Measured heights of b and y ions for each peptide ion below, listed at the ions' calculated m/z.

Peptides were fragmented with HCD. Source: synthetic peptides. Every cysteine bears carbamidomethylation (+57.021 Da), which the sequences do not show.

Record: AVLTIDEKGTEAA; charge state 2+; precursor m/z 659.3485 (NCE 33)
161.092 22 y2
171.113 100 b2
284.197 33 b3
385.245 24 b4
391.182 1 y4
448.204 1 y5
498.329 2 b5
574.296 2 y11^2
576.299 19 y6
613.356 1 b6
614.825 3 b12^2
705.341 20 y7
820.368 54 y8
933.452 40 y9
1028.562 2 b10
1034.500 45 y10
1147.584 21 y11
1157.605 5 b11

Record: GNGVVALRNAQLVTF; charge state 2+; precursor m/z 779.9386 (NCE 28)
166.086 25 y1
172.072 5 b2
229.093 12 b3
267.134 100 y2
328.162 16 b4
366.202 9 y3
427.230 11 b5
540.799 43 b11^2
597.341 71 b12^2
646.875 14 b13^2
697.399 25 b14^2
767.452 12 b8
948.526 7 y8
952.532 14 b10
1080.591 43 b11
1132.647 21 y10
1193.675 45 b12
1231.716 18 y11
1292.743 62 b13

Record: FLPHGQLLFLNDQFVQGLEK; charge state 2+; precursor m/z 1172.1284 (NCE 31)
147.113 17 y1
261.160 20 b2
276.155 18 y2
389.239 11 y3
446.261 67 y4
495.271 21 b4
552.293 12 b5
574.320 50 y5
673.388 35 y6
680.352 31 b6
762.404 7 b13^2
793.436 60 b7
820.456 20 y7
835.938 4 b14^2
906.520 46 b8
924.996 3 y16^2
948.515 24 y8
949.502 15 b16^2
978.012 6 b17^2
993.526 18 y17^2
1034.554 9 b18^2
1042.052 100 y18^2
1053.588 24 b9
1063.542 17 y9
1099.076 6 b19^2
1166.672 16 b10
1177.585 36 y10
1280.715 4 b11
1290.669 33 y11
1395.742 12 b12
1437.737 46 y12
1523.801 7 b13
1550.821 30 y13
1663.905 16 y14
1670.869 8 b14
1769.937 7 b15
1791.964 5 y15
1848.985 24 y16
1897.996 4 b16
1986.044 6 y17